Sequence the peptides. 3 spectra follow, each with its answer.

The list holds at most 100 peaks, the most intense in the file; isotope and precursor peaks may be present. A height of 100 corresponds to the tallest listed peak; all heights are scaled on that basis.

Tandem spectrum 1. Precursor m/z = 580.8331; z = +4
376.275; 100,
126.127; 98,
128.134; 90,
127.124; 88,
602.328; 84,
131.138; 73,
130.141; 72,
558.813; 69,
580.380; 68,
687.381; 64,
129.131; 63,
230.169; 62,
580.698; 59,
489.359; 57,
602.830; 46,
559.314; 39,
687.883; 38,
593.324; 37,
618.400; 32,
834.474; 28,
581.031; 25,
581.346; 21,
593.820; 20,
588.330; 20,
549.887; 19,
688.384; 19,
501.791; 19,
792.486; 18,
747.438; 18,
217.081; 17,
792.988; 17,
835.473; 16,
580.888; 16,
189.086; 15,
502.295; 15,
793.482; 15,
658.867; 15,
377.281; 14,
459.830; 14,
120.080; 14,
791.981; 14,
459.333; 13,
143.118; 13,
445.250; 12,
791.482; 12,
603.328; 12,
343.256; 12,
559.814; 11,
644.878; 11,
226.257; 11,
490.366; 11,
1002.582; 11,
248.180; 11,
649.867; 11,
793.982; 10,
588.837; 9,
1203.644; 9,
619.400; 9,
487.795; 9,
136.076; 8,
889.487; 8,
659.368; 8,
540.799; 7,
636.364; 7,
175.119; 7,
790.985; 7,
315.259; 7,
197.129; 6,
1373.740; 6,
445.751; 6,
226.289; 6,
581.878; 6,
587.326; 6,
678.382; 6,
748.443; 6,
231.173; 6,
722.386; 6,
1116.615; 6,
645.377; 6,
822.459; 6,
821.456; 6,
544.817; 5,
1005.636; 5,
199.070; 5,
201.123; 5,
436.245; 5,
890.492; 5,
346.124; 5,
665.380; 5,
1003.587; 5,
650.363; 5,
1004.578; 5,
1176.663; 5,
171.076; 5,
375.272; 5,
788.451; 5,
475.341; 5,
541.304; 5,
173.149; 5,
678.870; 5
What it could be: {"[TMT6plex]-RTTEATLNSLGISEELK[TMT6plex]": "near certain"}
Theoretical neutral mass: 2319.3051 Da
Cleavages seen: 12 of 16
Species: Homo sapiens
Peak labels: 126.127 = tag reporter, 127.124 = tag reporter, 128.134 = tag reporter, 129.131 = tag reporter, 130.141 = tag reporter, 131.138 = tag reporter, 189.086 = SE-CO internal, 199.070 = SE-H2O internal, 201.123 = SL internal, 217.081 = SE internal, 230.169 = whole tag, 231.173 = whole tag M+1, 346.124 = SEE internal, 376.275 = y1, 377.281 = y1 M+1, 436.245 = b6-H2O^2, 445.250 = b6^2, 445.751 = b6^2 M+1, 489.359 = y2, 490.366 = y2 M+1, 501.791 = b7^2, 502.295 = b7^2 M+1, 558.813 = b8^2, 559.314 = b8^2 M+1, 559.814 = b8^2 M+2, 593.324 = b9-H2O^2, 593.820 = b9-H2O^2 M+1, 602.328 = b9^2, 602.830 = b9^2 M+1, 603.328 = b9^2 M+2, 618.400 = y3, 619.400 = y3 M+1, 649.867 = b10-H2O^2, 650.363 = b10-H2O^2 M+1, 658.867 = b10^2, 659.368 = b10^2 M+1, 678.382 = b11-H2O^2, 678.870 = b11-NH3^2, 687.381 = b11^2, 687.883 = b11^2 M+1, 688.384 = b11^2 M+2, 747.438 = y4, 748.443 = y4 M+1, 788.451 = b5, 834.474 = y5, 835.473 = y5 M+1, 889.487 = b6, 890.492 = b6 M+1, 1002.582 = b7, 1003.587 = b7 M+1, 1004.578 = y7, 1116.615 = b8, 1203.644 = b9, 1373.740 = b11

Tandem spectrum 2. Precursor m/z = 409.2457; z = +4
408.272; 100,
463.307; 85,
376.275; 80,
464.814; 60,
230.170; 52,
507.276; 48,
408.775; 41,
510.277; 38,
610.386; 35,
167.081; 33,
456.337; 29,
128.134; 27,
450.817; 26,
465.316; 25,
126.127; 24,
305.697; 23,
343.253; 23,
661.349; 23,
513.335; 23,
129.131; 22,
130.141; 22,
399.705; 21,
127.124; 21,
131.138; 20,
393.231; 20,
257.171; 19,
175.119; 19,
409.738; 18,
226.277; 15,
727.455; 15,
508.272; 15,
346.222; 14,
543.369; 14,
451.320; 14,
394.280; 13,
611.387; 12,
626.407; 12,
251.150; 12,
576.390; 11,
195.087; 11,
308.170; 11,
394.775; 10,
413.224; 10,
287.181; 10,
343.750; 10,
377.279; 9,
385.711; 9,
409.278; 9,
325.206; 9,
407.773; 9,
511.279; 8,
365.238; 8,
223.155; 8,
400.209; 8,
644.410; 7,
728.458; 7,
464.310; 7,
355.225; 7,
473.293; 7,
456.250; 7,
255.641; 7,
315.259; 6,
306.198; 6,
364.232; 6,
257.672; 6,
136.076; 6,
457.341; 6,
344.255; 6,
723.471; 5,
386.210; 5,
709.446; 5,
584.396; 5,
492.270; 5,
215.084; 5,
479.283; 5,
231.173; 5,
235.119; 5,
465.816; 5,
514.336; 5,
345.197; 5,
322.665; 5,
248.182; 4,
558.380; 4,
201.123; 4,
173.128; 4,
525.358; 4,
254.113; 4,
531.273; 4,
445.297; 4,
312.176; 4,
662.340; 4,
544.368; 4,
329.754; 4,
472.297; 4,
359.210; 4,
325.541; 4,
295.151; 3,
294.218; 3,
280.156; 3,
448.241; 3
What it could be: {"[TMT6plex]-YNPGHLLPHK[TMT6plex]": "near certain"}
Theoretical neutral mass: 1632.9506 Da
Cleavages seen: 8 of 9
Species: Homo sapiens
Peak labels: 126.127 = tag reporter, 127.124 = tag reporter, 128.134 = tag reporter, 129.131 = tag reporter, 130.141 = tag reporter, 131.138 = tag reporter, 136.076 = immonium Y, 230.170 = whole tag, 231.173 = whole tag M+1, 257.171 = y2^2, 257.672 = y2^2 M+1, 305.697 = y3^2, 306.198 = y3^2 M+1, 308.170 = GHL internal, 325.206 = y6^3, 325.541 = y6^3 M+1, 364.232 = HLL internal, 365.238 = a1, 376.275 = y1, 377.279 = y1 M+1, 393.231 = b1, 399.705 = b5^2, 400.209 = b5^2 M+1, 456.250 = b6^2, 479.283 = a2, 507.276 = b2, 513.335 = y2, 514.336 = y2 M+1, 610.386 = y3, 611.387 = y3 M+1, 661.349 = b4, 723.471 = y4

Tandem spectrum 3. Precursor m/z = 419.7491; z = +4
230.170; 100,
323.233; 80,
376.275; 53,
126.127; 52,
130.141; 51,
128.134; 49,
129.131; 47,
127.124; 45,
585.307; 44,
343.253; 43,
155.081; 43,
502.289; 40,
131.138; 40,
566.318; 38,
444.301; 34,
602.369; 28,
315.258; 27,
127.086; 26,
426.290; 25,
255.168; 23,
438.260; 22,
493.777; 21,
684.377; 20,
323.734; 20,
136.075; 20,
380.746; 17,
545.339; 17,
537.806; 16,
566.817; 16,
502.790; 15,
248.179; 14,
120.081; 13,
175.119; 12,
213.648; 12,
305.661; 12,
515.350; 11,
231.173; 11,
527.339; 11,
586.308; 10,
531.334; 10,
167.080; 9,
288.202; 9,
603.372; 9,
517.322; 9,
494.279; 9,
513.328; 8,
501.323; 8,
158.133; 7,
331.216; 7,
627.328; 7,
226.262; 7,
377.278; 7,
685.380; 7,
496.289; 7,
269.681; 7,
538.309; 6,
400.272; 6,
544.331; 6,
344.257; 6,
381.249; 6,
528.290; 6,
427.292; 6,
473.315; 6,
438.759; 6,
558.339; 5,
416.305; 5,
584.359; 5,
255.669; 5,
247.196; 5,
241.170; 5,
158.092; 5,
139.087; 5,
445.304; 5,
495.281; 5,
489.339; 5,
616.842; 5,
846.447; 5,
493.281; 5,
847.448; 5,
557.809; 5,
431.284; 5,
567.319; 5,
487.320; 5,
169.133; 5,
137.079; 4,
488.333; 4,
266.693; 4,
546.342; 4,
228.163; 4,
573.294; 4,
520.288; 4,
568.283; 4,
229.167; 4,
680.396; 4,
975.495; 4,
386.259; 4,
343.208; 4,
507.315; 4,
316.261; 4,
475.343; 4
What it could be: {"[TMT6plex]-ITTGAQDDLRK[TMT6plex]": "near certain"}
Theoretical neutral mass: 1674.9670 Da
Cleavages seen: 10 of 10
Species: Homo sapiens
Peak labels: 126.127 = tag reporter, 127.124 = tag reporter, 128.134 = tag reporter, 129.131 = tag reporter, 130.141 = tag reporter, 131.138 = tag reporter, 230.170 = whole tag, 231.173 = whole tag M+1, 266.693 = y2^2, 315.258 = a1, 316.261 = a1 M+1, 323.233 = y3^2, 323.734 = y3^2 M+1, 343.253 = b1, 344.257 = b1 M+1, 376.275 = y1, 377.278 = y1 M+1, 380.746 = y4^2, 381.249 = y4^2 M+1, 416.305 = a2, 426.290 = b2-H2O, 427.292 = b2-H2O M+1, 438.260 = y5^2, 438.759 = y5^2 M+1, 444.301 = b2, 445.304 = b2 M+1, 493.281 = y6-H2O^2, 493.777 = y6-NH3^2, 494.279 = y6-NH3^2 M+1, 502.289 = y6^2, 502.790 = y6^2 M+1, 515.350 = y2-NH3, 527.339 = b3-H2O, 537.806 = y7^2, 538.309 = y7^2 M+1, 557.809 = y8-NH3^2, 566.318 = y8^2, 566.817 = y8^2 M+1, 567.319 = y8^2 M+2, 584.359 = b4-H2O, 602.369 = b4, 603.372 = b4 M+1, 616.842 = y9^2

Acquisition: Organism: Homo sapiens. The sample: strain: SaOS-2; material: osteosarcoma cells; tmt mix: MST4 overexpression and empty vector control, three replicates each. The proteins underwent trypsin digestion. The fragmentation method was HCD, and the measurements were made on Orbitrap Fusion.